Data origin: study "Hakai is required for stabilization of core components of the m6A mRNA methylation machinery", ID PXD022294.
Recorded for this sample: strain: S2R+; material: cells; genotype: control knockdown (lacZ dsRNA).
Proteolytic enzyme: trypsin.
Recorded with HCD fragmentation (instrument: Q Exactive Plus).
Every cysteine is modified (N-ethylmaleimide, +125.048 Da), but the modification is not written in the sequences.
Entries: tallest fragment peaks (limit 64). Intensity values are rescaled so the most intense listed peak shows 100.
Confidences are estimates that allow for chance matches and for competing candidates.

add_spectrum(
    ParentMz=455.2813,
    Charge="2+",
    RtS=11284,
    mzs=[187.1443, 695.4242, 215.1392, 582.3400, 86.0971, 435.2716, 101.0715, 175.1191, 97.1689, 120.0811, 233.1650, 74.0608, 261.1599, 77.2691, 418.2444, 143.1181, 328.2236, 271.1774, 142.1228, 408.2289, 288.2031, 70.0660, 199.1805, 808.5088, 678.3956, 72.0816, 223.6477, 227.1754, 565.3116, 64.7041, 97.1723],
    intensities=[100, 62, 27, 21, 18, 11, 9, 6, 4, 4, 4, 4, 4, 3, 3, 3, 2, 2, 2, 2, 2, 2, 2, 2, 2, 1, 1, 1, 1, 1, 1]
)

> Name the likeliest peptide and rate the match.
* TILFFIR: very strong, 99%

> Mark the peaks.
74.0608 is a1 | 86.0971 is imm. L/I | 120.0811 is imm. F | 175.1191 is y1 | 187.1443 is a2 | 199.1805 is internal-IL-CO | 215.1392 is b2 | 227.1754 is internal-IL | 233.1650 is internal-LF-CO | 261.1599 is internal-LF | 271.1774 is y2-NH3 | 288.2031 is y2 | 328.2236 is b3 | 408.2289 is internal-LFF | 418.2444 is y3-NH3 | 435.2716 is y3 | 565.3116 is y4-NH3 | 582.3400 is y4 | 678.3956 is y5-NH3 | 695.4242 is y5 | 808.5088 is y6

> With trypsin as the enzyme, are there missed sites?
The peptide contains none.

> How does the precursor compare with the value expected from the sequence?
Calculated m/z 455.2815 implies an error of -0.4 ppm.

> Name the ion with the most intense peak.
The peak at m/z 187.1443 comes from a2, that is, the first 2 residues (TI), charge 1+, minus CO.

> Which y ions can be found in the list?
y1, y2, y3, y4, y5 and y6.